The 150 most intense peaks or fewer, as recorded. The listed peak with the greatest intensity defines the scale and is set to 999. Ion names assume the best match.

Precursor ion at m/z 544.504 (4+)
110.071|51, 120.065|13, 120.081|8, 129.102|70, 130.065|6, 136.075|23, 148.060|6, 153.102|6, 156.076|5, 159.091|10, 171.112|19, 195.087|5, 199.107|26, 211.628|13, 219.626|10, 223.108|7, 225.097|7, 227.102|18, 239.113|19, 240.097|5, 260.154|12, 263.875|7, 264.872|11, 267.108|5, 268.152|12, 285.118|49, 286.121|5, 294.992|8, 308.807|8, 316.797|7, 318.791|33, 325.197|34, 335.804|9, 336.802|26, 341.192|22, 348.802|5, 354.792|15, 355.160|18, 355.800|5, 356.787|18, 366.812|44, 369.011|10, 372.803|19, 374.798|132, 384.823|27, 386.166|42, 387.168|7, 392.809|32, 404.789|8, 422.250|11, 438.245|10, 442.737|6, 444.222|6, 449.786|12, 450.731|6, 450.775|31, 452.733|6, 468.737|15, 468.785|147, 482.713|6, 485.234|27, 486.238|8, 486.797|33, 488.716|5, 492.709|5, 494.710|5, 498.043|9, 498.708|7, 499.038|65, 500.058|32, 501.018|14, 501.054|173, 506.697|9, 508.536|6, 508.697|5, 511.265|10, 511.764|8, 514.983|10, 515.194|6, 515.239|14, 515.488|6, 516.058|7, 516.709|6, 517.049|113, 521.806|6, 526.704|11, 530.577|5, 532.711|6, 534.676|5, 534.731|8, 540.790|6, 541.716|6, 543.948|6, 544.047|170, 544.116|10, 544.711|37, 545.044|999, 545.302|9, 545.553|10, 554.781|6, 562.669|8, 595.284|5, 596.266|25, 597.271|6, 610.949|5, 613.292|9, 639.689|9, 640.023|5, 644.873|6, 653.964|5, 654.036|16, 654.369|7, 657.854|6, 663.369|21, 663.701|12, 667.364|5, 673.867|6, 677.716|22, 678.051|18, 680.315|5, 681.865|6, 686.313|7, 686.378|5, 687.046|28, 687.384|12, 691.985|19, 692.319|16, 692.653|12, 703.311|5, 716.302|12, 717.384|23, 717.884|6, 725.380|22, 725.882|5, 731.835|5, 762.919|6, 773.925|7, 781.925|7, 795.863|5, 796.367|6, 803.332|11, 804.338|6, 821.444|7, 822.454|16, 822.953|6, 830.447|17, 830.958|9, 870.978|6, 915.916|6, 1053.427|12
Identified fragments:
110.07,H immonium
136.08,Y immonium
148.06,y(1)
159.09,W immonium
171.11,a(2)
199.11,b(2)
267.11,y(2)-H2O
285.12,y(2)
286.12,y(2) 13C
386.17,y(3)
387.17,y(3) 13C
485.23,y(4)
486.24,y(4) 13C
595.28,y(5)-H2O
596.27,y(5)-NH3
597.27,y(5)-NH3 13C
613.29,y(5)
691.99,y(17)^3+
692.32,y(17)^3+ 13C
692.65,y(17)^3+ 13C2
703.31,y(12)^2+
716.30,y(6)
803.33,y(7)
804.34,y(7) 13C
915.92,y(15)-NH3^2+
1053.43,y(9)
First choice: TPEQWKSHKSYSCQVTHE - almost certain, 99%
Bonds covered: 11 of 17

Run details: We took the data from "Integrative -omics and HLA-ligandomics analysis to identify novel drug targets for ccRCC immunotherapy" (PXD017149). Species: Homo sapiens. HLA ligandomics of clear cell renal cell carcinoma tumors, paired non-tumor kidney tissue and benign tissues was used to find tumor-exclusive HLA-presented peptides. These were intersected with ccRCC-enriched pathway genes from transcriptomics to propose immunotherapy targets. HLA class I (W6/32) and class II (Tü39, L243) peptide complexes immunoaffinity purified from tissue; peptides analysed by reversed-phase nanoLC-MS/MS on LTQ Orbitrap, five technical replicates per sample; Proteome Discoverer search, unspecific cleavage, 5% FDR. Experimental condition: material: tumor tissue; clinical group: clear cell renal cell carcinoma; extract: HLA class II peptides (Tü39 and L243 immunoprecipitation). A protease was not used on the sample before the peptides were measured. Fragmentation by HCD; spectra measured on LTQ Orbitrap.